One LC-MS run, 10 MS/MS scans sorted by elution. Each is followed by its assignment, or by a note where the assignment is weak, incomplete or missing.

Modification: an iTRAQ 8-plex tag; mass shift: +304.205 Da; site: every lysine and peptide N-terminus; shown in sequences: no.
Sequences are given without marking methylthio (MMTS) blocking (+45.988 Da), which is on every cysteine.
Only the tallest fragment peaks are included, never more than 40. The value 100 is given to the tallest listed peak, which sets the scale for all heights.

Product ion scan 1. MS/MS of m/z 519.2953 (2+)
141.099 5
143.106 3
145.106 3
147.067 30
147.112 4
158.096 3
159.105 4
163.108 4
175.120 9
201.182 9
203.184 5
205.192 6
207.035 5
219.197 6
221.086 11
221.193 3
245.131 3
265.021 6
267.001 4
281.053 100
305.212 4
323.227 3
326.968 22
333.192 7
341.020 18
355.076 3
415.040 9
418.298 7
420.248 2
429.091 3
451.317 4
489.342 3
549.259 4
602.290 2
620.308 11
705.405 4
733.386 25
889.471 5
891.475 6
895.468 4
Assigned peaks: 175.120 y1, 333.192 y3, 549.259 y5, 620.308 y6, 418.298 b1, 489.342 b2, 705.405 b4, 158.096 y1-NH3, 602.290 y6-H2O, 305.212 tag ion
Interpretation: IASEASR (probable, 90%)

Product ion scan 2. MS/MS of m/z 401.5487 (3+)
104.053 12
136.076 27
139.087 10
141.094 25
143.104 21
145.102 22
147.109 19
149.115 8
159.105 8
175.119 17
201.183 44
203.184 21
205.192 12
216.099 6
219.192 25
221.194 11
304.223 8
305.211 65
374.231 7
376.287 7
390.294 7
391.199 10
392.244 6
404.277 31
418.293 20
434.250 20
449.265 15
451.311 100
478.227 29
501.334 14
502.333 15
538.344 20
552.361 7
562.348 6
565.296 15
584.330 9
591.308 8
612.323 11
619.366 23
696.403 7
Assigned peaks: 175.119 y1, 391.199 y3, 478.227 y4, 591.308 y5, 392.244 b1, 449.265 b2, 612.323 b3, 584.330 a3, 136.076 immonium Y, 305.211 tag ion
Interpretation: SGYLSSER (confident, 99%)

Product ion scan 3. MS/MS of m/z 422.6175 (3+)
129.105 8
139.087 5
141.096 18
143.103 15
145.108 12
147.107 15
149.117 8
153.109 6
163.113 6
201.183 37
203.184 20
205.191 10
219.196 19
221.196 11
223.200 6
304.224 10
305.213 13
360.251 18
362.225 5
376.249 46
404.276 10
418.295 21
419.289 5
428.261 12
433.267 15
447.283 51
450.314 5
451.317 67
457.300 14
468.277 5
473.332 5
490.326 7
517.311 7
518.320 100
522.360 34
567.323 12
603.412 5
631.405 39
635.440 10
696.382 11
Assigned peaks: 451.317 y1, 522.360 y2, 635.440 y3, 376.249 b1, 447.283 b2, 518.320 b3, 631.405 b4, 419.289 a2, 490.326 a3, 603.412 a4, 305.213 tag ion
Interpretation: AAALLAK (possible, 50%); AAAILAK (possible, 50%)
These differ only by I and L, which have the same mass.

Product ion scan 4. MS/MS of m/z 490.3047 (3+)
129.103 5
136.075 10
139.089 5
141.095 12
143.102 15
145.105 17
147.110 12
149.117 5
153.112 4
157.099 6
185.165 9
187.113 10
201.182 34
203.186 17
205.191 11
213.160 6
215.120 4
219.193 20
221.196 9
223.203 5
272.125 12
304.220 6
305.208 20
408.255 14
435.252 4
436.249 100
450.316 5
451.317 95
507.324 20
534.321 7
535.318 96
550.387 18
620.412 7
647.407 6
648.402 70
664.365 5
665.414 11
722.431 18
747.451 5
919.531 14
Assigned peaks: 451.317 y1, 550.387 y2, 665.414 y3, 722.431 y4, 436.249 b1, 535.318 b2, 648.402 b3, 919.531 b6, 647.407 y3-H2O, 408.255 a1, 507.324 a2, 620.412 a3, 185.165 int VL-CO, 213.160 int VL, 272.125 int VGD
Interpretation: MVLVGDVK (confident, 99%)

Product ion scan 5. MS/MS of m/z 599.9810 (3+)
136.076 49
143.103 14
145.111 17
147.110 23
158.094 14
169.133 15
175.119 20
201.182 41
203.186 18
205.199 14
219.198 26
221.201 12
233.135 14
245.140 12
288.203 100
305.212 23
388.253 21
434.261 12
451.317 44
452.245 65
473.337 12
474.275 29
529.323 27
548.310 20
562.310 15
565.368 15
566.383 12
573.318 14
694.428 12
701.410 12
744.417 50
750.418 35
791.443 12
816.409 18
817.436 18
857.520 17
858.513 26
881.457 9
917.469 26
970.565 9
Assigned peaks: 175.119 y1, 288.203 y2, 474.275 y4, 816.409 y7, 917.469 y8, 452.245 b1, 750.418 b4, 881.457 b5, 158.094 y1-NH3, 305.212 tag ion
Interpretation: M[Oxidation]LGQMTDQVADLR (probable, 90%)

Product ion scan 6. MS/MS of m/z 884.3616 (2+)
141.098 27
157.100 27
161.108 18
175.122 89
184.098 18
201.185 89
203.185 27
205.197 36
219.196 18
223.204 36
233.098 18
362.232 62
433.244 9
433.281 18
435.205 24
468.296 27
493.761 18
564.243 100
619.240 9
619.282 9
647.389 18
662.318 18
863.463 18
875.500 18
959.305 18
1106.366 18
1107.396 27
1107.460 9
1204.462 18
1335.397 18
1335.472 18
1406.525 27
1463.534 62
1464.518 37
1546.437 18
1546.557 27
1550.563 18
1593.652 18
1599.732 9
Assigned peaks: 175.122 y1, 435.205 y3, 564.243 y4, 959.305 y7, 1106.366 y8, 1335.472 y10, 362.232 b1, 1204.462 b8
Interpretation: GANDFMCDEMER (confident, 99%)

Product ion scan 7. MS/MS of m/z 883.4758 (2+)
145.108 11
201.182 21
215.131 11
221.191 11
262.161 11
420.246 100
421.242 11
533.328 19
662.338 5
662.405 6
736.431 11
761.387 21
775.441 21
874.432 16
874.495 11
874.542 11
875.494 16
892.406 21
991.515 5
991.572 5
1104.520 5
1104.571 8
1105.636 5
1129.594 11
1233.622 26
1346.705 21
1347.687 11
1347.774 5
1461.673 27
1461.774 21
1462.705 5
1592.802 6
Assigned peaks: 761.387 y7, 991.515 y9, 1104.571 y10, 1233.622 y11, 1346.705 y12, 420.246 b1, 533.328 b2, 775.441 b4, 874.432 y8-H2O
Interpretation: DIELVMSQANVSR (probable, 90%)

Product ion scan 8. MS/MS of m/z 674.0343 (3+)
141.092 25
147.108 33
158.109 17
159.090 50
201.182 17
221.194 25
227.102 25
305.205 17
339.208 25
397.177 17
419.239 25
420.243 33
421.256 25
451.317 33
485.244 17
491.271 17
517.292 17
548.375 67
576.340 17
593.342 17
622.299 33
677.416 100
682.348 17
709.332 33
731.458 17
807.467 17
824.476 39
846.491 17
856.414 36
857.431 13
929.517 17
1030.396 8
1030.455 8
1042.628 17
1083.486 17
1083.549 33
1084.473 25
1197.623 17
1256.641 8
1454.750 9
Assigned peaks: 451.317 y1, 677.416 y3, 339.208 y3²⁺, 824.476 y4, 420.243 b1, 622.299 b3, 709.332 b4, 856.414 b5, 807.467 y4-NH3
Interpretation: DSDSFLNIFPEK (confident, 99%)

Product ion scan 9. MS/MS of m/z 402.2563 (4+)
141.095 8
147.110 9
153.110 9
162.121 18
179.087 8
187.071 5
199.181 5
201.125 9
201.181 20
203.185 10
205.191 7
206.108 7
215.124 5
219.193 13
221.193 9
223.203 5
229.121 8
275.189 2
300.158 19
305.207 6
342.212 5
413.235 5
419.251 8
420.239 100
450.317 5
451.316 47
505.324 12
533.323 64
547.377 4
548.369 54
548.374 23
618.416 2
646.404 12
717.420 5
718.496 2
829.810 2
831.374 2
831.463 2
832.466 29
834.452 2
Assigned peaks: 451.316 y1, 548.369 y2, 420.239 b1, 533.323 b2, 646.404 b3, 832.466 b5, 505.324 a2, 618.416 a3, 187.071 int AD, 413.235 int ILAD
Interpretation: DILADLIPK (confident, 99%)

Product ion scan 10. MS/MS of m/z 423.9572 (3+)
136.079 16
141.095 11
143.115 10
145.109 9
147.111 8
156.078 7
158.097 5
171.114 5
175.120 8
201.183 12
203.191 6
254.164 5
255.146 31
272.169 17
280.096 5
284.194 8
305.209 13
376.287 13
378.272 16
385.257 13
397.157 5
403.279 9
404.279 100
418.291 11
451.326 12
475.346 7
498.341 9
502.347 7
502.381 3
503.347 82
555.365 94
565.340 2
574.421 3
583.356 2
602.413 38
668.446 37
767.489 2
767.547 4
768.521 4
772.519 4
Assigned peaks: 175.120 y1, 272.169 y2, 385.257 y3, 498.341 y4, 555.365 y5, 668.446 y6, 404.279 b1, 503.347 b2, 602.413 b3, 772.519 b5, 255.146 y2-NH3, 376.287 a1, 475.346 a2, 574.421 a3, 171.114 int LG, 284.194 int LGL
Interpretation: VVVLGLLPR (confident, 99%)

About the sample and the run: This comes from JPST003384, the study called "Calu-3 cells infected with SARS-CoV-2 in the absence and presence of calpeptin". Sampled organism(s): Homo sapiens. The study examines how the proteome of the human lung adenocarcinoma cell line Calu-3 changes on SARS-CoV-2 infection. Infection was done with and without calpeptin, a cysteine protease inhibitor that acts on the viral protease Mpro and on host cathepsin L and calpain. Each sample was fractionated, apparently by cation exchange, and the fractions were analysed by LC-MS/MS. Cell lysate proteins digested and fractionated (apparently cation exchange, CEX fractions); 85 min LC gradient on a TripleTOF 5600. The sample: strain: Calu-3; material: cells. Peptides were generated by digestion with trypsin. Spectra from TripleTOF 5600.